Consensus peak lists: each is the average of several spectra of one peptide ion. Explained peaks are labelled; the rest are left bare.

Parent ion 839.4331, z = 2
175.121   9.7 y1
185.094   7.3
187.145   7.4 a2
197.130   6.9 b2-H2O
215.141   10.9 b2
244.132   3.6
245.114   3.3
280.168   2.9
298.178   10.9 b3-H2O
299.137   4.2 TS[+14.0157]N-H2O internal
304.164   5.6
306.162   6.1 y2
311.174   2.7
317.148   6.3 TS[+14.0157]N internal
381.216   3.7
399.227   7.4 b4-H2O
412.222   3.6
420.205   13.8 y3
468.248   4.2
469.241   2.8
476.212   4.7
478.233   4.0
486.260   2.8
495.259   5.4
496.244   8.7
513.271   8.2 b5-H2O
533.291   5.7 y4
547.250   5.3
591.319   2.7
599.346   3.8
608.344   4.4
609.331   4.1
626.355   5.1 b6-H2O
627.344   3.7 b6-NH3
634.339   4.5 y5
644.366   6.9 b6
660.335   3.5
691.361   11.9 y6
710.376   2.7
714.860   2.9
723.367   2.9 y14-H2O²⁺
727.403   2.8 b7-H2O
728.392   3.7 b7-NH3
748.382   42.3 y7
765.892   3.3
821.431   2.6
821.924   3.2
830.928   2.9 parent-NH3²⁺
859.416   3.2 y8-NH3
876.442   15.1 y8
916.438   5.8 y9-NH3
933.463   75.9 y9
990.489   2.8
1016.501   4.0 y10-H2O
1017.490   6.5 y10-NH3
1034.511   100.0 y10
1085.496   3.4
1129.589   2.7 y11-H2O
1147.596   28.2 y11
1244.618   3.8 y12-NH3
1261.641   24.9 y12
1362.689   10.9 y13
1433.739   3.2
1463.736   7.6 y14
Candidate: LTTS[+14.0157]NLTGQGGTINMR
Chance of being right: 0.99
Alternative assignments: none found
Mods: methylation on S4
Elemental formula: C68H120N22O25S
Calculated monoisotopic mass: 1676.8516 Da

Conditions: The sample was sourced from Escherichia coli. Fragmentation was carried out by HCD.